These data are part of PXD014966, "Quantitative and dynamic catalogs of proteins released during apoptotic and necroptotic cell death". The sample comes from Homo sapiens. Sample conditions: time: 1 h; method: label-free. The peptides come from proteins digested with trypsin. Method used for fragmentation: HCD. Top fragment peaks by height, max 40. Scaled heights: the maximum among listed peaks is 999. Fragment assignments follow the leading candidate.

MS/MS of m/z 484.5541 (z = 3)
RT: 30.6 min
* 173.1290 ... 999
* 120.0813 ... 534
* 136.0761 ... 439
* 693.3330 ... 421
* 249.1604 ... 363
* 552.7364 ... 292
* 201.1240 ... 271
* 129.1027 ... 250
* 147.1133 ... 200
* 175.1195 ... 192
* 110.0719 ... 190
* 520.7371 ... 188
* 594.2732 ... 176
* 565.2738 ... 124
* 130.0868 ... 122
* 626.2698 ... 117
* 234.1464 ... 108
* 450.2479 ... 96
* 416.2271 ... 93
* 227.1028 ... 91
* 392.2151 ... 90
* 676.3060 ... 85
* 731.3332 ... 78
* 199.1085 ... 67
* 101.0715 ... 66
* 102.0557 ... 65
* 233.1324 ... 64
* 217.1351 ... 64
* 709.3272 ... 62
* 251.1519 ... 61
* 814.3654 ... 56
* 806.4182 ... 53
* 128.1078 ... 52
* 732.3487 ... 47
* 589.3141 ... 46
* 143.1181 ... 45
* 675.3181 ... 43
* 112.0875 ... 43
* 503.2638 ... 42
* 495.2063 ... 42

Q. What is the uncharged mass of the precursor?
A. Neutral mass: 1450.640 Da; formula: (m/z − 1.00728) × 3.

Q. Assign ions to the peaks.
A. {"173.1290": "a2", "120.0813": "imm. F", "552.7364": "y10^2", "201.1240": "b2", "129.1027": "y1-18", "147.1133": "y1", "110.0719": "imm. H", "520.7371": "y10-64^2", "594.2732": "y6", "130.0868": "y1-17", "626.2698": "y11^2", "234.1464": "y2", "227.1028": "int(PE)", "392.2151": "y4", "731.3332": "y7", "199.1085": "int(PE-28)", "102.0557": "imm. E", "814.3654": "y8-64", "495.2063": "y9-18^2"}

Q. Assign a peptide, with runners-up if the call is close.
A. SIFPEM[Oxidation]HSDSASK
ID confidence: very high
Apparently also in the isolation window: YIQDFQR [z=2] - y1 175.1195, y3 450.2479, y4 565.2738, y5 693.3330, y6 806.4182